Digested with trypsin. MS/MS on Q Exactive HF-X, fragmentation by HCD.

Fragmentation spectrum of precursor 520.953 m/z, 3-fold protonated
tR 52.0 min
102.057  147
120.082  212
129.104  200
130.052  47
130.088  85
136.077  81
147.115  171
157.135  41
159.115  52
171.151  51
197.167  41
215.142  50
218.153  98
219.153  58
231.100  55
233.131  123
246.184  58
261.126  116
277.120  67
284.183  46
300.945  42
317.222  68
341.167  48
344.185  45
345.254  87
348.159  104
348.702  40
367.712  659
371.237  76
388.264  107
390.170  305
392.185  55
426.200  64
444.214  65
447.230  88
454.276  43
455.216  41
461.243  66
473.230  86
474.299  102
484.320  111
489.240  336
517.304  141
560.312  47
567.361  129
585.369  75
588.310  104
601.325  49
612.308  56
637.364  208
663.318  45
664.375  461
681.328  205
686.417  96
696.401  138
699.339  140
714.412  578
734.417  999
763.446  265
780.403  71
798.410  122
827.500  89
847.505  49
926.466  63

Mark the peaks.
[(147.115, "y1"), (218.153, "y2"), (317.222, "y3"), (159.115, "y3^2"), (388.264, "y4"), (517.304, "y5"), (664.375, "y6"), (763.446, "y7"), (444.214, "b4"), (612.308, "b6"), (699.339, "b7"), (798.410, "b8"), (129.104, "y1-18"), (130.088, "y1-17"), (371.237, "y4-17"), (426.200, "b4-18"), (681.328, "b7-18"), (341.167, "b7-18^2"), (780.403, "b8-18"), (102.057, "a1"), (348.159, "int(FEA)"), (447.230, "int(VFEA)"), (120.082, "F immonium")]

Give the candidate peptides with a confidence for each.
- EKADPASVVFEAVAK: 99%
Likely co-fragmented peptide: KIEITELPYEVVK, charge 3, m/z 520.97; its peaks: y2 246.184, y3 345.254, y4 474.299, b4 484.320, b5 585.369, y5 637.364, b6 714.412, y6 734.417, b7 827.500, y7 847.505